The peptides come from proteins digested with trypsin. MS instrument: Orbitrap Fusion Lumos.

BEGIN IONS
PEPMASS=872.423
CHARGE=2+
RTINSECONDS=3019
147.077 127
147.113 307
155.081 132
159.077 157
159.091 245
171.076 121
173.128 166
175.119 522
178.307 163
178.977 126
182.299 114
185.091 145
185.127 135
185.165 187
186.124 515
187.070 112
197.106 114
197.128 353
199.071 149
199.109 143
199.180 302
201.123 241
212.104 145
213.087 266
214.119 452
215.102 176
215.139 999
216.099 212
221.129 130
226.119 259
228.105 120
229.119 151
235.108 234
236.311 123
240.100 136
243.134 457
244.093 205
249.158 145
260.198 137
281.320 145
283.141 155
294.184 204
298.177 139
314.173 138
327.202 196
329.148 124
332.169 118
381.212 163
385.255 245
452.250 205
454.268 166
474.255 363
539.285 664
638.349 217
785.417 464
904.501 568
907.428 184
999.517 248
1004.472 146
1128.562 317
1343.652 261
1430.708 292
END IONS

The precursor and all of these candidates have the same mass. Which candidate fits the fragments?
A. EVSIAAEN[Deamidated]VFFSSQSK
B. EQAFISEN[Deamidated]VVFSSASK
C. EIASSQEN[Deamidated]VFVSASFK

Candidate C. Matched b and y ion counts: 2 for A, 2 for B and 13 for C.

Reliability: 0.95
Peak assignments:
147.113  y1
215.139  a2
243.134  b2
294.184  y2
314.173  b3
381.212  y3
452.250  y4
539.285  y5
638.349  y6
785.417  y7
999.517  y9
1128.562  y10
1343.652  y12
1430.708  y13